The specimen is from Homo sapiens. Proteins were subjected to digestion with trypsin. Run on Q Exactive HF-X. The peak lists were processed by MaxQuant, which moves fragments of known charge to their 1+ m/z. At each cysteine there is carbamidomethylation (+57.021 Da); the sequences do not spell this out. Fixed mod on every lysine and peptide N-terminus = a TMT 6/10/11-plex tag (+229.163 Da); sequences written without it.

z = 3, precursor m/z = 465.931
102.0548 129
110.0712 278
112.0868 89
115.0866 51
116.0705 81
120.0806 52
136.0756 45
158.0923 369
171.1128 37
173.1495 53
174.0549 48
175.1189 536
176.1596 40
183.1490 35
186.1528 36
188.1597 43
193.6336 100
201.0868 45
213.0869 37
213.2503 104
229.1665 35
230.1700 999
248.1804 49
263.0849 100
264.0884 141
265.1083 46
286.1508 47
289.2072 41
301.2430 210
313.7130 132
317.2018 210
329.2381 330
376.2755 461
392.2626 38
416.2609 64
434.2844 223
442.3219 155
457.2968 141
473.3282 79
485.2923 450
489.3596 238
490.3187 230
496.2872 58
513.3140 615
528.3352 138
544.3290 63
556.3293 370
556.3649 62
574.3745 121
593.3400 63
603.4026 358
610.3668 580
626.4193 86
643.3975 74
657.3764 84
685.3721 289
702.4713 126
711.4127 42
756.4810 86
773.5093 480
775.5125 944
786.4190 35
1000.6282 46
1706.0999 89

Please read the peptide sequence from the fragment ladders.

Neutral mass 1394.771 Da (precursor m/z 465.931, 3+).

The y ions, taken from the C-terminus, build up from water plus a proton (19.018):
y1 175.1189: +156.1011 = R
y3 416.2609: +241.1420 = possibly L/I + Q
y4 513.3140: +97.0531 = P
y5 610.3668: +97.0528 = P
y6 711.4127: +101.0459 = T
MH+ - last y ion: 684.37 = an unresolved gap

b series, read from the N-terminus, beginning at a proton (1.007):
b1 317.2018: +316.1945 = S with the terminal +229.16
b3 485.2923: +168.0905 = possibly A + P
b4 556.3293: +71.0370 = A
b5 685.3721: +129.0428 = E
b6 786.4190: +101.0469 = T

Combined: S(168.0905 Da)AETPP(241.1420 Da)R. These steps give only the mass of each gap.

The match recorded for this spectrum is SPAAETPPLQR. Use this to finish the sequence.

168.0905 Da is PA, whose residues add up to 168.090.
241.1420 Da is LQ, whose residues add up to 241.143.
Total: 1394.772 Da calculated, 1394.771 Da from the precursor.

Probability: 99%
Explained peaks: 102.05 Imm-E, 112.09 Imm-R-NH3, 158.09 y1-NH3, 175.12 y1, 230.17 whole tag, 286.15 y2-NH3, 289.21 a1, 317.20 b1, 416.26 y3, 457.30 a3, 485.29 b3, 496.29 y4-NH3, 513.31 y4, 528.34 a4, 556.33 b4, 593.34 y5-NH3, 610.37 y5, 657.38 a5, 685.37 b5, 711.41 y6, 786.42 b6